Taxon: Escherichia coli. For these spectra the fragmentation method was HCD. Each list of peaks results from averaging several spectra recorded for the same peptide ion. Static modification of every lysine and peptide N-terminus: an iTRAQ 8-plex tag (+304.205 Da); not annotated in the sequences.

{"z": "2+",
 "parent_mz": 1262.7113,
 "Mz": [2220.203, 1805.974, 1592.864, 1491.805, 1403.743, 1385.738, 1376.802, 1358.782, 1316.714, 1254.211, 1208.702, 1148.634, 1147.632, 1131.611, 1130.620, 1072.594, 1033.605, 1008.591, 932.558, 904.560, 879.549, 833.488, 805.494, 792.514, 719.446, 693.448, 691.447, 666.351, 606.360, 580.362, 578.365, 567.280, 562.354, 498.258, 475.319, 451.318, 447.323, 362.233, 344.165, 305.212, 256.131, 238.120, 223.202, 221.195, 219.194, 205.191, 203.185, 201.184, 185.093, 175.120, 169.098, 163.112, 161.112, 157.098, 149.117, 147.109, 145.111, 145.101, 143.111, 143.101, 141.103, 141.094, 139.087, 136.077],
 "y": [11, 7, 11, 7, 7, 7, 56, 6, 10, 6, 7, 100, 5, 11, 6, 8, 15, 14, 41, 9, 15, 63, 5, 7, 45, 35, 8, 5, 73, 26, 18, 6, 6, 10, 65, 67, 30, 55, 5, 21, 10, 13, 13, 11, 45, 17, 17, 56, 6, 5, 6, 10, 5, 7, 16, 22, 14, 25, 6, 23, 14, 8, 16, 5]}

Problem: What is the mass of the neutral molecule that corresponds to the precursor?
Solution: 2523.408 Da [(m/z − 1.00728) × 2].

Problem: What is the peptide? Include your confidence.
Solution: GLMLNVTDPASIESVLEK (99%)

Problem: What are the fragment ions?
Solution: 141.10 int PA-28; 169.10 int PA; 238.12 int PAS-18; 256.13 int PAS; 305.21 intact tag; 362.23 b1; 447.32 a2; 451.32 y1; 475.32 b2; 498.26 int PASIE; 562.35 y2-18; 578.37 a3; 580.36 y2; 606.36 b3; 691.45 a4; 693.45 y3; 719.45 b4; 792.51 y4; 805.49 a5; 833.49 b5; 879.55 y5; 904.56 a6; 932.56 b6; 1008.59 y6; 1033.61 b7; 1130.62 b8-18; 1131.61 b8-17; 1148.63 b8; 1208.70 y8; 1254.21 p-17^2; 1316.71 b10; 1358.78 y10-18; 1376.80 y10; 1385.74 b11-18; 1403.74 b11; 1491.81 y11; 1592.86 y12; 1805.97 y14

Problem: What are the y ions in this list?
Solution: y1, y2, y3, y4, y5, y6, y8, y10, y11, y12 and y14.